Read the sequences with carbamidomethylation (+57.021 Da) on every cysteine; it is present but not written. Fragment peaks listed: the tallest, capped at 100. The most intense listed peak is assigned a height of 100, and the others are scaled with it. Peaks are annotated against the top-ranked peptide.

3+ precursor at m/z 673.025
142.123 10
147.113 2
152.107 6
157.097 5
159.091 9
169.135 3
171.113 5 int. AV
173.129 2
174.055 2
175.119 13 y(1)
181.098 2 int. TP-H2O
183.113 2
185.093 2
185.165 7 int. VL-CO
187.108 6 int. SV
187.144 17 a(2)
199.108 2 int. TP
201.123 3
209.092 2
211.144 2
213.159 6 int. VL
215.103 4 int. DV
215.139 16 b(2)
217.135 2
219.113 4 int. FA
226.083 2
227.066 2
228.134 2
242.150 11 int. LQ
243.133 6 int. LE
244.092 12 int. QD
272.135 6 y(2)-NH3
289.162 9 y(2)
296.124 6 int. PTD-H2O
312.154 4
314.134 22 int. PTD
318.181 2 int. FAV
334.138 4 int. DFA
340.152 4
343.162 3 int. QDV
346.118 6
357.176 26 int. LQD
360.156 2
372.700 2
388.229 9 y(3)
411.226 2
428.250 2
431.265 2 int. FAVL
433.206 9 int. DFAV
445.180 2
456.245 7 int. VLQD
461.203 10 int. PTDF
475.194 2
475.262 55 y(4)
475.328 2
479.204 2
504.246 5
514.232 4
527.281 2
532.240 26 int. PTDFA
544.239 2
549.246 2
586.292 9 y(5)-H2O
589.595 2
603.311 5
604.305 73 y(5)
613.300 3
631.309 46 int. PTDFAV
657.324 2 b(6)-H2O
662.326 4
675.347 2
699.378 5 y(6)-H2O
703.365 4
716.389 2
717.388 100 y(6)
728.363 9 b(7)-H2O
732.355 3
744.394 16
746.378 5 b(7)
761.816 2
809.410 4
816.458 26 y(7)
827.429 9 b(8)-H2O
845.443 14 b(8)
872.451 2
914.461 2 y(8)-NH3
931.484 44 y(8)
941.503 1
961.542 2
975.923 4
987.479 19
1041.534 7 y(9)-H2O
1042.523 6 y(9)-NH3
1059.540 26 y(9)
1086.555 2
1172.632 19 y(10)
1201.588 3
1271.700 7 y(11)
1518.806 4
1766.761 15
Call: LTPTDFAVLQDVLESVNR
Conf.: 0.99
Other possibilities: none
Mods: none
Theoretical neutral mass: 2016.0528 Da
Cleavages seen: 12 of 17
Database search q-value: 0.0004
Protein's organism: Nematostella vectensis
Observed mass: 2016.053 Da

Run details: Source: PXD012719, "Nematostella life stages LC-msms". The sample is from Nematostella vectensis. Peptides were produced with trypsin as the protease. Measured on Q Exactive. Processing: isotope clusters collapsed and converted to charge 1; other peaks left as measured.